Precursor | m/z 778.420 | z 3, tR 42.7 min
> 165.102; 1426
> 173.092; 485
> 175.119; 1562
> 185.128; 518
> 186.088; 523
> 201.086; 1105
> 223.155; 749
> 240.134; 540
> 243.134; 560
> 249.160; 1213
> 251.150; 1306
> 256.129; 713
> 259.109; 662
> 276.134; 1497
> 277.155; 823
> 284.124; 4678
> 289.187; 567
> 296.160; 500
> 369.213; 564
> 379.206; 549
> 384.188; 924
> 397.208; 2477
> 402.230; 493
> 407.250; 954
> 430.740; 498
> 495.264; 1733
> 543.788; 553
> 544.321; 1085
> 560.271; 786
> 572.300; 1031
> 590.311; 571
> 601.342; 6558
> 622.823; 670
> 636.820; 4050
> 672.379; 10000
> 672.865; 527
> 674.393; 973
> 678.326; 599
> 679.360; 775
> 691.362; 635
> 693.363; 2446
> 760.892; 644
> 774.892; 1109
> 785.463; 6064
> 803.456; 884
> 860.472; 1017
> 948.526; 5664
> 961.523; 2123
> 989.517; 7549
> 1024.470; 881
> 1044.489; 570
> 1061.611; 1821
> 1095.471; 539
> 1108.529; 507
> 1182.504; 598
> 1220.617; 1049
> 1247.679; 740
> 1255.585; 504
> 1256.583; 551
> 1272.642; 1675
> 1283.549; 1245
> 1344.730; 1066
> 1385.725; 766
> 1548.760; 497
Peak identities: 175.12 -> y1; 185.13 -> int. IA; 186.09 -> int. GQ; 223.16 -> a2; 243.13 -> int. EL; 249.16 -> int. LY-CO; 251.15 -> b2; 277.16 -> int. LY; 284.12 -> int. GEP; 397.21 -> int. PVAE; 402.23 -> b7²⁺; 407.25 -> b3; 430.74 -> b8²⁺; 495.26 -> b9²⁺; 543.79 -> b10²⁺; 544.32 -> y5; 560.27 -> int. PGELY; 572.30 -> b11²⁺; 601.34 -> y6; 636.82 -> b12²⁺; 672.38 -> y7; 672.87 -> y13²⁺; 693.36 -> b13²⁺; 774.89 -> b14²⁺; 785.46 -> y8; 803.46 -> b7; 860.47 -> b8; 948.53 -> y9; 961.52 -> a9; 989.52 -> b9; 1061.61 -> y10; 1247.68 -> y12; 1272.64 -> b12; 1344.73 -> y13; 1385.73 -> b13
Match: HLRPVAEGEPGELYIAGGQLAR (prob. 99%)
Monoisotopic mass: 2332.2288 Da
Explained intensity: 78%
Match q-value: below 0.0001
Observed mass: 2332.238 Da
Order taken from the database: H1-L2, P4-E7, G18-A21
Probable co-eluting peptide: EALAAAHESLDALTDHTSVDAAK (3+), giving 201.09 -> b2; 289.19 -> y3; 590.31 -> y6; 691.36 -> y7; 1108.53 -> b11

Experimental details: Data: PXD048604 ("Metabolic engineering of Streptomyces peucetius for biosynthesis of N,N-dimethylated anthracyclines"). In terms of species, the sample is from Streptomyces peucetius subsp. caesius. Enzymatic digestion was performed using trypsin. Spectra were recorded on Q Exactive HF using HCD fragmentation.